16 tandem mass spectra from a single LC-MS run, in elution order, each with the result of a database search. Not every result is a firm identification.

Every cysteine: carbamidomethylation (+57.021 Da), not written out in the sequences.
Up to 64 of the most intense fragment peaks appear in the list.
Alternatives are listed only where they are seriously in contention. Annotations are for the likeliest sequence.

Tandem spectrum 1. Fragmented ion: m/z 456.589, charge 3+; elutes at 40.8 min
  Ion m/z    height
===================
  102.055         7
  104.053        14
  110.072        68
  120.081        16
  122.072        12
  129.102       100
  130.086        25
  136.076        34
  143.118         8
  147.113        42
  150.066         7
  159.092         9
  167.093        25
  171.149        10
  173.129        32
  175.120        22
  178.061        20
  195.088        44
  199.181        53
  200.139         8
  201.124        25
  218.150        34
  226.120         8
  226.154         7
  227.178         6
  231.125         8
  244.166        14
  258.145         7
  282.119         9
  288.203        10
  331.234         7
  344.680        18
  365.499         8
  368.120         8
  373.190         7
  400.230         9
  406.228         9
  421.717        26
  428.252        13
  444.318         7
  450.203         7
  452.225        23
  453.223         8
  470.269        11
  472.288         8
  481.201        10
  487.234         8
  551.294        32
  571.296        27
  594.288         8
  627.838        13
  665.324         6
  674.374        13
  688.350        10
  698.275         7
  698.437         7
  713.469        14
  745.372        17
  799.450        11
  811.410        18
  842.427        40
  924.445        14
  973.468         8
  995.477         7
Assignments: 110.072 is immonium H, 129.102 is y1-H2O, 130.086 is y1-NH3, 147.113 is y1, 199.181 is a2, 200.139 is y2-H2O, 201.124 is y2-NH3, 218.150 is y2, 227.178 is b2, 331.234 is y3, 368.120 is internal-HDD, 444.318 is y4, 470.269 is y8²⁺, 481.201 is internal-HDDI, 571.296 is y10²⁺, 627.838 is y11²⁺, 674.374 is y6, 924.445 is b8
Leading candidate: IISDKHDDIIAK (prob. 99%)
Elemental formula: C60H102N16O20
Cleavages seen: 8 of 11
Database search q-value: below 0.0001
Measured neutral mass: 1366.745 Da
Probably mixed in: GHSIMPGHVNYR, charge 3, m/z 456.56; its peaks: 175.120 is y1, 195.088 is b2, 282.119 is b3, 452.225 is y3, 551.294 is y4, 688.350 is y5, 745.372 is y6, 842.427 is y7, 973.468 is y8

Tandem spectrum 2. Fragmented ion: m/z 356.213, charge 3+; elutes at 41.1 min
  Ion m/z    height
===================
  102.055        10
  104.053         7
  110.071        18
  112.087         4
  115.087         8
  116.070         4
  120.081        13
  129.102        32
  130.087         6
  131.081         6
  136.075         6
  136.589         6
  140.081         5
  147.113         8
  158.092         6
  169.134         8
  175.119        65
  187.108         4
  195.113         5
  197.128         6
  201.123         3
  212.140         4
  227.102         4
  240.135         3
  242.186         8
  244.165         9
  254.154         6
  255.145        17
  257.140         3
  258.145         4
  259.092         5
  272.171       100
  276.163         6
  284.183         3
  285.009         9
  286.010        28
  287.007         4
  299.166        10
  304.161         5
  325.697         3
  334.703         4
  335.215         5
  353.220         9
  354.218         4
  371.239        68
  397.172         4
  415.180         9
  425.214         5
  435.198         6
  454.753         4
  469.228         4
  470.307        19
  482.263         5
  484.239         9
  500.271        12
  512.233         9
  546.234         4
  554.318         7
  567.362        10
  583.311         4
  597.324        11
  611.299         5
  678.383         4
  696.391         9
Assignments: 102.055 is immonium E, 112.087 is immonium R-NH3, 136.589 is y2²⁺, 158.092 is y1-NH3, 169.134 is internal-PV-CO, 175.119 is y1, 197.128 is internal-PV, 227.102 is internal-EP, 240.135 is internal-KE-H2O, 242.186 is b2, 255.145 is y2-NH3, 258.145 is internal-KE, 259.092 is internal-EE, 272.171 is y2, 284.183 is y5²⁺, 299.166 is b5²⁺, 353.220 is b3-H2O, 371.239 is y3, 470.307 is y4, 482.263 is b4-H2O, 484.239 is internal-KEEP, 500.271 is b4, 567.362 is y5, 597.324 is b5, 678.383 is b6-H2O, 696.391 is b6
Leading candidate: LKEEPVVPR (prob. 98%)
Elemental formula: C48H83N13O14
Cleavages seen: 6 of 8
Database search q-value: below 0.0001
Measured neutral mass: 1065.617 Da

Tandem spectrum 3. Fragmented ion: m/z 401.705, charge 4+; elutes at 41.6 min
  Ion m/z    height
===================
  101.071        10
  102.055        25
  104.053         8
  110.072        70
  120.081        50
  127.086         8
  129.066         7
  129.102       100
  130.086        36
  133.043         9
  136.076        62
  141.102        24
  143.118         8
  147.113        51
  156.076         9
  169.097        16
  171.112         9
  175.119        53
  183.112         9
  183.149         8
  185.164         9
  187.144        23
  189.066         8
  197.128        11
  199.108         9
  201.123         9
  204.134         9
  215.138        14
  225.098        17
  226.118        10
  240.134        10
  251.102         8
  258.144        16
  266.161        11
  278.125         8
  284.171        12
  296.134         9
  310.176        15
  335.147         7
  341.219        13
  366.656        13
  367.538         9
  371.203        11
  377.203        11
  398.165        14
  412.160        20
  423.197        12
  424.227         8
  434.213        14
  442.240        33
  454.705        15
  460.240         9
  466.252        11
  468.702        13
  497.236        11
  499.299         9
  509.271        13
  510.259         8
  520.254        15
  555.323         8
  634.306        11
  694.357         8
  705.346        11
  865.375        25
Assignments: 110.072 is immonium H, 129.102 is y1-H2O, 130.086 is y1-NH3, 133.043 is immonium C(cam), 147.113 is y1, 183.149 is a2, 226.118 is internal-PAG, 266.161 is y2-H2O, 278.125 is internal-ASH-H2O, 284.171 is y2, 296.134 is internal-ASH, 371.203 is y3, 424.227 is y4-H2O, 442.240 is y4, 468.702 is b9²⁺, 555.323 is y5
Leading candidate: LPAGADNHCIIASHK (prob. 90%)
Elemental formula: C68H110N22O21S
Cleavages seen: 6 of 14
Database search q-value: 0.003
Measured neutral mass: 1602.791 Da

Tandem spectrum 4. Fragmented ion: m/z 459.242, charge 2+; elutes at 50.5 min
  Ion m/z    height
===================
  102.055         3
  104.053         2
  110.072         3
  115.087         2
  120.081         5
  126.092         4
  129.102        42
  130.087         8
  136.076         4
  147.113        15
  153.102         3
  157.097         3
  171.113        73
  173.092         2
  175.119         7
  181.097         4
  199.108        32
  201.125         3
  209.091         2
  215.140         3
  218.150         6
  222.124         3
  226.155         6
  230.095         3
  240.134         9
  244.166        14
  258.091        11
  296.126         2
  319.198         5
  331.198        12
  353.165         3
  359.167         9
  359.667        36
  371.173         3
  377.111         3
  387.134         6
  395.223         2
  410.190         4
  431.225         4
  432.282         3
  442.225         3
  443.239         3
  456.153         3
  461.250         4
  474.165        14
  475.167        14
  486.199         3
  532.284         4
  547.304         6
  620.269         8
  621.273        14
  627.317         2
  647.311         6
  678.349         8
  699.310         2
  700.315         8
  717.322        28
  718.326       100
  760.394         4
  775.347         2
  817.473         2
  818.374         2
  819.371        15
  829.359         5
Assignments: 104.053 is immonium M, 129.102 is y1-H2O, 130.087 is y1-NH3, 147.113 is y1, 201.125 is y2-NH3, 218.150 is y2, 222.124 is b2-H2O, 240.134 is b2, 319.198 is y3, 353.165 is b3-H2O, 371.173 is b3, 432.282 is y4, 486.199 is b4, 547.304 is y5, 678.349 is y6
Leading candidate: [Gln->pyro-Glu]-QKMDLTAK (prob. 90%)
Elemental formula: C39H68N10O13S
Cleavages seen: 6 of 7
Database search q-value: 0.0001
Measured neutral mass: 916.469 Da

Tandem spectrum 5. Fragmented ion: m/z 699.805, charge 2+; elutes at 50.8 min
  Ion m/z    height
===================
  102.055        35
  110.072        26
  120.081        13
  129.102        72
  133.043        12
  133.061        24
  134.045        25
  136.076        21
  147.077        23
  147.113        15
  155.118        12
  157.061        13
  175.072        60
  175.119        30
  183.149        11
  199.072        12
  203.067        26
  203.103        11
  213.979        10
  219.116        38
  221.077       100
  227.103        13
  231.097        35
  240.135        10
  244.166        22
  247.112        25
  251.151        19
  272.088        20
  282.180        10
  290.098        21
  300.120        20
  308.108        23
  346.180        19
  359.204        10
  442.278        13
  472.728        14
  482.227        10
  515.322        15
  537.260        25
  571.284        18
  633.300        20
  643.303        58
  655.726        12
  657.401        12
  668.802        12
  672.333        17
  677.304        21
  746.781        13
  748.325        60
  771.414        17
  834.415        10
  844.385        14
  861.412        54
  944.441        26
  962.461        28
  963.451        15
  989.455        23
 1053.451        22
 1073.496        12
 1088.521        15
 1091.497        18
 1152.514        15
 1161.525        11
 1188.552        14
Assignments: 102.055 is immonium E, 120.081 is immonium F, 134.045 is y1, 203.067 is y2-H2O, 221.077 is y2, 290.098 is y3-H2O, 308.108 is y3, 472.728 is b8-H2O²⁺, 633.300 is b5, 748.325 is b6, 844.385 is b7-NH3, 861.412 is b7, 944.441 is b8-H2O, 962.461 is b8, 1073.496 is b9-H2O, 1091.497 is b9
Leading candidate: KFNNEDITESSD (prob. 99%)
Elemental formula: C57H87N15O26
Cleavages seen: 7 of 11
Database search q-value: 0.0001
Measured neutral mass: 1397.595 Da

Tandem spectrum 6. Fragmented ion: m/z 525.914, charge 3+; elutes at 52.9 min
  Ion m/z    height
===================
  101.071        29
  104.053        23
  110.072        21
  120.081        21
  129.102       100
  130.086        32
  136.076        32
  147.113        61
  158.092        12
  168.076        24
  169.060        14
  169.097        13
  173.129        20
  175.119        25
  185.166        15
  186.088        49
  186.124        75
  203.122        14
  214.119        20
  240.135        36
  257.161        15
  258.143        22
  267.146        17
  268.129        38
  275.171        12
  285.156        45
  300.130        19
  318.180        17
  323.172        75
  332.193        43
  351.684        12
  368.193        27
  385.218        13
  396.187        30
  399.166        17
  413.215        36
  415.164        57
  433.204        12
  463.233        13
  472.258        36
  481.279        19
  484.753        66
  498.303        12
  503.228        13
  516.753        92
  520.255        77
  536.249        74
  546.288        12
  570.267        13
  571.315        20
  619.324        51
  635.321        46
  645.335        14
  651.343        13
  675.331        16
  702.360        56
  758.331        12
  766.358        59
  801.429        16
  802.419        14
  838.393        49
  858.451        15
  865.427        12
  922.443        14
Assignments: 101.071 is immonium Q, 129.102 is y1-H2O, 130.086 is y1-NH3, 147.113 is y1, 185.166 is a2, 300.130 is internal-NGQ, 323.172 is y5²⁺, 351.684 is y6²⁺, 536.249 is y10-H2O²⁺, 645.335 is y5, 702.360 is y6
Leading candidate: VLCNGQDSGPCQLK (prob. 80%); or VLCNGQDSGPCLQK (prob. 10%)
Measured neutral mass: 1574.720 Da

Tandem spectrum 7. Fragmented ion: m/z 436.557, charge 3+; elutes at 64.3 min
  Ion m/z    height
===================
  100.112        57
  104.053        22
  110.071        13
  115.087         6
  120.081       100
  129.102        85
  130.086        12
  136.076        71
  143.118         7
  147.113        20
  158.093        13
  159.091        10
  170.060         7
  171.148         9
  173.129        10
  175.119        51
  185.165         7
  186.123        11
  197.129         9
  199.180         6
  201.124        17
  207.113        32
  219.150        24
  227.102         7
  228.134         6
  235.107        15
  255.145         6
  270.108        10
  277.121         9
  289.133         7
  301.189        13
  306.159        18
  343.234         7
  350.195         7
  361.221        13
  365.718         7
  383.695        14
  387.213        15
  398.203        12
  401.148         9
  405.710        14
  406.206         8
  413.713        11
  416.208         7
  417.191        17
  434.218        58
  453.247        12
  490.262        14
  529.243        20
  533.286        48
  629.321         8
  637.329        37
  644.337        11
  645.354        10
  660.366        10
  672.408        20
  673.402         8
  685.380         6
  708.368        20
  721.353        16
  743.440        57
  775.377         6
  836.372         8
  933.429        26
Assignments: 104.053 is immonium M, 120.081 is immonium F, 158.093 is y1-NH3, 175.119 is y1, 219.150 is a2, 228.134 is b4-NH3²⁺, 270.108 is internal-PDG, 289.133 is y2-NH3, 306.159 is y2, 398.203 is internal-KPDG, 401.148 is internal-PDGM, 416.208 is y3-H2O, 417.191 is y3-NH3, 434.218 is y3, 533.286 is y4, 644.337 is b6, 721.353 is y6, 775.377 is b7, 836.372 is y7, 933.429 is y8
Leading candidate: FVKPDGMVQMR (prob. 99%)
Elemental formula: C57H94N16O15S2
Cleavages seen: 8 of 10
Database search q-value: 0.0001
Measured neutral mass: 1306.649 Da

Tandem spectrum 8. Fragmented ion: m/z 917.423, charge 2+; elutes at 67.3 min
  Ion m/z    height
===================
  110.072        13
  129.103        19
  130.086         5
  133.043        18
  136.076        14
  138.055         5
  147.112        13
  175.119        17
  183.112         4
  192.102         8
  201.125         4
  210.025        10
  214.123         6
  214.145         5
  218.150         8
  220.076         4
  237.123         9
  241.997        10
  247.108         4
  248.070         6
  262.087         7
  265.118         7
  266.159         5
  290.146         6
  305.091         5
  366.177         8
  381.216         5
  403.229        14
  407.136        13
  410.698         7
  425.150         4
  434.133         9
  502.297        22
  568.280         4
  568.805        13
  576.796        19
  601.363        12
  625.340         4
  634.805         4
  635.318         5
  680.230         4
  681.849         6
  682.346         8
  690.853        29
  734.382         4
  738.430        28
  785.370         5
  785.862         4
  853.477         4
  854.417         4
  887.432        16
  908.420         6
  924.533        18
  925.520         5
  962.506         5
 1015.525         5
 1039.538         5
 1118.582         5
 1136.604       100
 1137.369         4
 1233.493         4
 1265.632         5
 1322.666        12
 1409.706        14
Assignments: 110.072 is immonium H, 133.043 is immonium C(cam), 136.076 is immonium Y, 175.119 is y1, 220.076 is internal-CS-CO, 237.123 is a2, 247.108 is b2-H2O, 248.070 is internal-CS, 262.087 is internal-TC, 265.118 is b2, 290.146 is y2, 305.091 is internal-CSG, 403.229 is y3, 407.136 is b3-H2O, 425.150 is b3, 434.133 is internal-CSGE, 502.297 is y4, 568.805 is y10²⁺, 601.363 is y5, 635.318 is internal-PDSVHV, 680.230 is b6-H2O, 738.430 is y6, 785.370 is y14²⁺, 908.420 is parent-H2O²⁺, 924.533 is y8, 1039.538 is y9, 1118.582 is y10-H2O, 1136.604 is y10, 1233.493 is b11, 1265.632 is y11, 1322.666 is y12, 1409.706 is y13
Leading candidate: YTCSGEPDSVHVVIDR (prob. 99%)
Elemental formula: C77H120N22O28S
Cleavages seen: 13 of 15
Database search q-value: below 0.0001
Measured neutral mass: 1832.831 Da

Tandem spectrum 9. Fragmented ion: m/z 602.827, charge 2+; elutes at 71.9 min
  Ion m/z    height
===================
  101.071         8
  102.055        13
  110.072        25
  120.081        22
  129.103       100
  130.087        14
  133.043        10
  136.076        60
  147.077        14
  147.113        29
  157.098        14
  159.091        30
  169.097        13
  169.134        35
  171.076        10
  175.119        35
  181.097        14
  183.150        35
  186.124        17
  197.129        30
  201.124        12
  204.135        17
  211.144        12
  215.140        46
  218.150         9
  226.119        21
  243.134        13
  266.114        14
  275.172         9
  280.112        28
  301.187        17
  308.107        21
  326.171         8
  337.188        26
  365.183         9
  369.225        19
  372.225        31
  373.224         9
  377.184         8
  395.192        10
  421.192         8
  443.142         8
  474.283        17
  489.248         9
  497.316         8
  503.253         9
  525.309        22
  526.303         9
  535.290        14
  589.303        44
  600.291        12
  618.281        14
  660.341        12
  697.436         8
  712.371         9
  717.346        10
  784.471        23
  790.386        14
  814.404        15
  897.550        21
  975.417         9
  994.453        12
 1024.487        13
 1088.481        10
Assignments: 120.081 is immonium F, 133.043 is a1, 175.119 is y1, 280.112 is a2, 308.107 is b2, 369.225 is y3, 421.192 is b3, 497.316 is y4, 697.436 is y6, 784.471 is y7, 897.550 is y8
Leading candidate: CFLSSIKPPR (prob. 99%)
Elemental formula: C54H89N15O14S
Cleavages seen: 6 of 9
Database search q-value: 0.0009
Measured neutral mass: 1203.639 Da

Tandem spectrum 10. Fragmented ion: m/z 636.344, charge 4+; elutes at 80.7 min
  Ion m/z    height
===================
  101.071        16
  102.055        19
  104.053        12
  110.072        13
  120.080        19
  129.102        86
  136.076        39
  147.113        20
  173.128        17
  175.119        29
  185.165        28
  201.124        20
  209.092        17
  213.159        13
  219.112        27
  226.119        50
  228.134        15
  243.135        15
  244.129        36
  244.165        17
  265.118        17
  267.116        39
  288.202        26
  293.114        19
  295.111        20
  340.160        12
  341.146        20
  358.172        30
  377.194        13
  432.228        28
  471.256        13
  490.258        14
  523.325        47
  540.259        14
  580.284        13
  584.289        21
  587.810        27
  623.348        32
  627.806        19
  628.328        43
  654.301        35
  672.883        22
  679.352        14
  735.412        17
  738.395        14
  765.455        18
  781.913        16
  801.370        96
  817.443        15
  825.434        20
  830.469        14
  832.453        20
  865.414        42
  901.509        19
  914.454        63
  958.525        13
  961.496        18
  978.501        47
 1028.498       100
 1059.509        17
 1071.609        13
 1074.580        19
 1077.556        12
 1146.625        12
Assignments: 101.071 is immonium Q, 102.055 is immonium E, 104.053 is immonium M, 129.102 is y1-H2O, 147.113 is y1, 432.228 is y4, 523.325 is b5, 623.348 is y11²⁺, 672.883 is y12²⁺, 738.395 is y13²⁺, 765.455 is b7, 781.913 is y14²⁺, 825.434 is y15²⁺, 1146.625 is y10
Leading candidate: KPSPILEQSSMVVETVEKKPGMK (prob. 90%)
Elemental formula: C111H192N28O35S2
Cleavages seen: 10 of 22
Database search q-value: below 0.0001
Measured neutral mass: 2541.347 Da

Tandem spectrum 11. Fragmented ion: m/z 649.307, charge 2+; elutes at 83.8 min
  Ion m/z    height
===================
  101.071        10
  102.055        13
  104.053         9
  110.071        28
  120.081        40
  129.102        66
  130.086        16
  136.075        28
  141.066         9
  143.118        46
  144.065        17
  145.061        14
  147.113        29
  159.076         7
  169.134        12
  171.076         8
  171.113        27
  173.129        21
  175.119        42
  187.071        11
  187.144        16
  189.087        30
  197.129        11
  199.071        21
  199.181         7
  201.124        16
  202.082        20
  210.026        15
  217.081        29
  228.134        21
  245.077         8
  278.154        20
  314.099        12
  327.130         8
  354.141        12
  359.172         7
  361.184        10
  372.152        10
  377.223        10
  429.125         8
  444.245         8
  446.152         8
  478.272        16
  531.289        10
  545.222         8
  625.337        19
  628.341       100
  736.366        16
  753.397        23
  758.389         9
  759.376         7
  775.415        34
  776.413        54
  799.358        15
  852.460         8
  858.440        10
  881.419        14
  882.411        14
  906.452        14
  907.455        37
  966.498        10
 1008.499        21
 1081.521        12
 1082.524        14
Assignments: 101.071 is immonium Q, 104.053 is immonium M, 120.081 is immonium F, 129.102 is y1-H2O, 130.086 is y1-NH3, 147.113 is y1, 189.087 is a2, 199.071 is b2-H2O, 217.081 is b2, 278.154 is y2, 314.099 is b3-H2O, 377.223 is y3, 429.125 is b4-NH3, 446.152 is b4, 478.272 is y4, 545.222 is b5, 625.337 is y5, 736.366 is y6-NH3, 753.397 is y6, 852.460 is y7, 966.498 is y8, 1081.521 is y9, 1082.524 is y9 M+1
Leading candidate: DTDNVQFTVMK (prob. 99%)
Elemental formula: C55H88N14O20S
Cleavages seen: 9 of 10
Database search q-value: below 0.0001
Measured neutral mass: 1296.599 Da

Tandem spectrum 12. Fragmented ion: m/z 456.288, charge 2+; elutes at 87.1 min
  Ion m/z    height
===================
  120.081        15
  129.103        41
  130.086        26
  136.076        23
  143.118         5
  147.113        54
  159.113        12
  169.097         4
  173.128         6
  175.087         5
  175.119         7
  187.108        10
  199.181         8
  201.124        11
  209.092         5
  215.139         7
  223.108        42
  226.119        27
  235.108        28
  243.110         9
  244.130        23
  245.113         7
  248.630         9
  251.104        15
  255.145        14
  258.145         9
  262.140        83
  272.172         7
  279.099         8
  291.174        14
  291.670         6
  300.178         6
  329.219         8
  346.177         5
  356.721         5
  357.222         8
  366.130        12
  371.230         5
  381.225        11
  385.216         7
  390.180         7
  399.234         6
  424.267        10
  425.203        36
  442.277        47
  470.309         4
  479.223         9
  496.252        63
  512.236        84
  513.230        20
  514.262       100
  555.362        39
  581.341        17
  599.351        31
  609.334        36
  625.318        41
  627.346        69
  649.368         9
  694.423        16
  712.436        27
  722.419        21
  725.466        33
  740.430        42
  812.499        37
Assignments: 159.113 is a2, 169.097 is b2-H2O, 175.119 is y1, 187.108 is b2, 226.119 is b3-H2O, 244.130 is b3, 255.145 is y2-NH3, 272.172 is y2, 424.267 is y4-H2O, 442.277 is y4, 555.362 is y5, 725.466 is y7, 812.499 is y8
Leading candidate: VSGLLGLPR (prob. 50%); or VSGILGLPR (prob. 50%)
Measured neutral mass: 910.561 Da

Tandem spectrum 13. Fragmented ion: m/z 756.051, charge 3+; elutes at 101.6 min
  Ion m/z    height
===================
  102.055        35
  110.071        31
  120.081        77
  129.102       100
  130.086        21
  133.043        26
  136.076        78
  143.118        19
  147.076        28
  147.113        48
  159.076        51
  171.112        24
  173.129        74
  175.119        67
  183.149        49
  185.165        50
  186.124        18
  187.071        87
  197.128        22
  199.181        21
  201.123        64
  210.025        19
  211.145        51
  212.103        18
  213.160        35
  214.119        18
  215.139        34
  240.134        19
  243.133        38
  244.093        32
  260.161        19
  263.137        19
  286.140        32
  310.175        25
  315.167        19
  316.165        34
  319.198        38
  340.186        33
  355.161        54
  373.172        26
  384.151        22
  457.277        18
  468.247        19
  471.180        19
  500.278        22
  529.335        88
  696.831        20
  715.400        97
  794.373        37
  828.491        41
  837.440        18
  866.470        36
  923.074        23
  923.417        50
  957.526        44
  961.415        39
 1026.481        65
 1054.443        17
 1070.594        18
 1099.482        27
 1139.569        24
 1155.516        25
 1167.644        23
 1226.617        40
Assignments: 102.055 is immonium E, 129.102 is y1-H2O, 130.086 is y1-NH3, 147.113 is y1, 185.165 is a2, 201.123 is y2-NH3, 213.160 is b2, 319.198 is y3, 340.186 is internal-EPL, 384.151 is internal-PNGD, 471.180 is internal-PNGDS, 500.278 is b5, 529.335 is y5, 715.400 is y7, 828.491 is y8, 957.526 is y9, 1099.482 is b11
Leading candidate: VIAESPNGDSEPLELGEPITAK (prob. 90%)
Elemental formula: C98H160N24O37
Cleavages seen: 9 of 21
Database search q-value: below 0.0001
Measured neutral mass: 2265.131 Da

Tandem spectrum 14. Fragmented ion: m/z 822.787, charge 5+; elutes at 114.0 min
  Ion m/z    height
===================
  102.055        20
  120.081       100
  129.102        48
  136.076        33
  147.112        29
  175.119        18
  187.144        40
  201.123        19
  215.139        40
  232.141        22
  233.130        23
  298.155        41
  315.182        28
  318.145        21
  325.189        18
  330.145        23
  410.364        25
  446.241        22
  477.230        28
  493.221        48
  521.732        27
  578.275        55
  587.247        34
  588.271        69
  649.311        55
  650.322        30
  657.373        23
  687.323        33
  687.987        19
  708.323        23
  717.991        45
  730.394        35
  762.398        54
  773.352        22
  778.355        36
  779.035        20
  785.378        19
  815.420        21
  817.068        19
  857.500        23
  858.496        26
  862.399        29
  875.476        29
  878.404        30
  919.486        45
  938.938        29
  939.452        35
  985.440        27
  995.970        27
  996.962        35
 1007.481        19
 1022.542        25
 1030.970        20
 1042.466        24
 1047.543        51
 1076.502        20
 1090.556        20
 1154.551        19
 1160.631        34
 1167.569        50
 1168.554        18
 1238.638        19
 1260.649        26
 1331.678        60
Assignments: 102.055 is immonium E, 120.081 is immonium F, 129.102 is y1-H2O, 136.076 is immonium Y, 147.112 is y1, 477.230 is y5, 578.275 is y6, 649.311 is y7, 762.398 is y8, 875.476 is y9, 938.938 is b18²⁺, 995.970 is b19²⁺, 1022.542 is y10, 1154.551 is b31³⁺, 1238.638 is y12
Leading candidate: SNNTSKPSHTVDAHTAEVNCLSFNPYSEFILATGSADK (prob. 90%)
Elemental formula: C176H269N49O63S
Cleavages seen: 10 of 37
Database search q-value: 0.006
Measured neutral mass: 4108.899 Da

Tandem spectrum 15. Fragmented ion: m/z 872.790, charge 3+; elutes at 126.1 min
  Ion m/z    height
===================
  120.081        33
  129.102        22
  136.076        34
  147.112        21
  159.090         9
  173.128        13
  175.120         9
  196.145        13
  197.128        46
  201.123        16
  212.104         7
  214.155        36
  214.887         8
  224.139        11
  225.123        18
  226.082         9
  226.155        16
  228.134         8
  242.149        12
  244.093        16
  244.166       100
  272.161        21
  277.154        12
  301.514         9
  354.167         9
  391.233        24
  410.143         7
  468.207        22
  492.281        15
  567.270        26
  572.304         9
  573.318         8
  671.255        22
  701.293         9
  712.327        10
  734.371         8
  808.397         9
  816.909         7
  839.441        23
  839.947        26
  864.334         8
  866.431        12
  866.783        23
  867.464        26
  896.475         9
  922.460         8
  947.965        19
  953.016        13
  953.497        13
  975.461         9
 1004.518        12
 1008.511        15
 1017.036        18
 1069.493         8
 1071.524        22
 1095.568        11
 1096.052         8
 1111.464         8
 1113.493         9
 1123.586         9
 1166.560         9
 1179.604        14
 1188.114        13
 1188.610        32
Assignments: 120.081 is immonium F, 129.102 is y1-H2O, 136.076 is immonium Y, 147.112 is y1, 173.128 is internal-VT-CO, 201.123 is internal-VT, 214.155 is a2, 224.139 is b2-H2O, 225.123 is b2-NH3, 226.082 is internal-EN-H2O, 226.155 is y2-H2O, 228.134 is internal-VQ, 242.149 is b2, 244.093 is internal-EN, 244.166 is y2, 277.154 is internal-YL, 354.167 is b3-NH3, 391.233 is y3, 468.207 is b4-NH3, 492.281 is y4, 712.327 is internal-PIRDDD, 734.371 is y12²⁺, 808.397 is b7-H2O, 839.441 is y14²⁺, 839.947 is y14²⁺ M+1, 866.431 is b15-H2O²⁺, 866.783 is parent-H2O³⁺, 922.460 is b8-NH3, 947.965 is b16-H2O²⁺, 953.016 is y16²⁺, 1017.036 is y17²⁺, 1123.586 is y19²⁺, 1188.114 is y20²⁺, 1188.610 is y20²⁺ M+1
Leading candidate: QIENVQNLPIRDDDVYLVTFPK (prob. 90%)
Elemental formula: C118H186N30O37
Cleavages seen: 10 of 21
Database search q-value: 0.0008
Measured neutral mass: 2615.348 Da

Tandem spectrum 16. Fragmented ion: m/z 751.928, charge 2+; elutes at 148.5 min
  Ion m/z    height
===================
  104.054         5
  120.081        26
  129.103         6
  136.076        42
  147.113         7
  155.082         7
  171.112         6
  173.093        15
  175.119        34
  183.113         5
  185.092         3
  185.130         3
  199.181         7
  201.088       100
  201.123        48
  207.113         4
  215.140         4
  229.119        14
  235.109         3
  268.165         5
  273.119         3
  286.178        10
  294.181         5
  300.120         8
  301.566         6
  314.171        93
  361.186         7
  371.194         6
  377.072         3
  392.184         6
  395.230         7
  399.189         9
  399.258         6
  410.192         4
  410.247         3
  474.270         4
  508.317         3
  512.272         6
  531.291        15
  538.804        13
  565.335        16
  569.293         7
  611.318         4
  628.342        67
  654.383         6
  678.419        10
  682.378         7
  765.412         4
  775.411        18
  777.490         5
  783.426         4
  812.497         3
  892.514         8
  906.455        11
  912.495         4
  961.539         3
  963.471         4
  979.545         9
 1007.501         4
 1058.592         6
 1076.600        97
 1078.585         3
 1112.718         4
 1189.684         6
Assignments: 120.081 is immonium F, 129.103 is y1-H2O, 147.113 is y1, 171.112 is internal-LG, 173.093 is a2, 185.092 is internal-PS, 201.088 is b2, 215.140 is internal-LT, 286.178 is a3, 294.181 is y2, 300.120 is internal-PSD, 314.171 is b3, 395.230 is y3, 399.189 is internal-PSDV, 508.317 is y4, 512.272 is internal-PSDVL, 538.804 is y10²⁺, 565.335 is y5, 569.293 is internal-PSDVLG, 678.419 is y6, 777.490 is y7, 892.514 is y8, 961.539 is y9-H2O, 979.545 is y9, 1058.592 is y10-H2O, 1076.600 is y10, 1189.684 is y11
Leading candidate: AELLPSDVLGLTFK (prob. 99%)
Elemental formula: C70H115N15O21
Cleavages seen: 12 of 13
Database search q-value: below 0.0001
Measured neutral mass: 1501.841 Da

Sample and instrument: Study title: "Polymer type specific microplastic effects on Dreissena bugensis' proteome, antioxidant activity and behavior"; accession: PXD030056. The sample derives from Dreissena rostriformis bugensis. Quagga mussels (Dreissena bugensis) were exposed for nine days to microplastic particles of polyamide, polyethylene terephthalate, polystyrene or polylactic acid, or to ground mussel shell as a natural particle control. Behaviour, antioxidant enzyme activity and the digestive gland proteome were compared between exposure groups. Experimental condition: material: digestive gland. Protease: trypsin. The experiment used Q Exactive HF-X as its mass spectrometer.